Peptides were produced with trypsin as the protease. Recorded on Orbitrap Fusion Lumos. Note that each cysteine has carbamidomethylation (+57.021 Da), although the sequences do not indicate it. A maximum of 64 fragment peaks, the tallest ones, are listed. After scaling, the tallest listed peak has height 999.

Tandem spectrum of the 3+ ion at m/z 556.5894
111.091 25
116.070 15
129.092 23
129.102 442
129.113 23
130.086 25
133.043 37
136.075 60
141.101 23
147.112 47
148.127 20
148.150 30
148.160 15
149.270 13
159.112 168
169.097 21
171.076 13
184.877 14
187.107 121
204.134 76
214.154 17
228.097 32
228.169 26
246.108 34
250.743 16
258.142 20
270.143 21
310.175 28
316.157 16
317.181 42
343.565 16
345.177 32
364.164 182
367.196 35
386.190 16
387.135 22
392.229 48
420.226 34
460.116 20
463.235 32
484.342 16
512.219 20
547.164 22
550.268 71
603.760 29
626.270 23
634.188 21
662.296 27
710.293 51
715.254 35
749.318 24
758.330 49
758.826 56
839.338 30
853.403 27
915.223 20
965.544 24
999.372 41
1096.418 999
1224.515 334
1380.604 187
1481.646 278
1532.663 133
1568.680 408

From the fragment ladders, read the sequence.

The precursor at m/z 556.5894 with charge 3+ has a neutral mass of 1666.746 Da.

Reading the y ions from the C-terminus, with water plus a proton (19.018) as the start:
y1 147.112: +128.094 = K
y2 204.134: +57.022 = G
y3 364.164: +160.030 = C(+57.02)
y4 463.235: +99.071 = V
y5 550.268: +87.033 = S
y6 710.293: +160.025 = C(+57.02)
y7 839.338: +129.045 = E
y8 999.372: +160.034 = C(+57.02)
y9 1096.418: +97.046 = P
y10 1224.515: +128.097 = K
y? 1380.604: +156.089 = possibly R, or G + V (order not shown)
y? 1481.646: +101.042 = T
y? 1568.680: +87.034 = S
The whole peptide (MH+) lies 99.07 above the last y ion, matching V

Stepping through the b ions from the N-terminus, beginning from a proton (1.007):
b2 187.107: +186.100 = possibly S + V (order not shown)
b4 345.177: +158.070 = possibly A + S, or G + T (order not shown)

Joining the ladders at b 345.177 and y 1380.604: 57.02 = G
Joining the ladders at b 345.177 and y 1224.515: 99.07 = V

The peptide matched here is VSTGVKPCECSVCGK; its mass is calculated as 1666.748 Da.

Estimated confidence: secure, 99%
Peak identities: 1096.418 = y9+, 129.102 = y1-H2O+, 1568.680 = y14+, 1224.515 = y10+, 1481.646 = y13+, 1380.604 = y12+, 364.164 = y3+, 159.112 = a2+, 187.107 = b2+, 204.134 = y2+, 550.268 = y5+, 710.293 = y6+, 147.112 = y1+, 317.181 = a4+, 999.372 = y8+, 133.043 = C(cam) immonium, 246.108 = STG internal, 345.177 = b4+, 463.235 = y4+, 228.097 = STG-H2O internal, 839.338 = y7+, 603.760 = y10-H2O++, 662.296 = y11++, 228.169 = VK internal, 130.086 = y1-NH3+, 387.135 = PCE internal, 547.164 = PCEC internal, 270.143 = b3-H2O+, 169.097 = b2-H2O+, 258.142 = TGV internal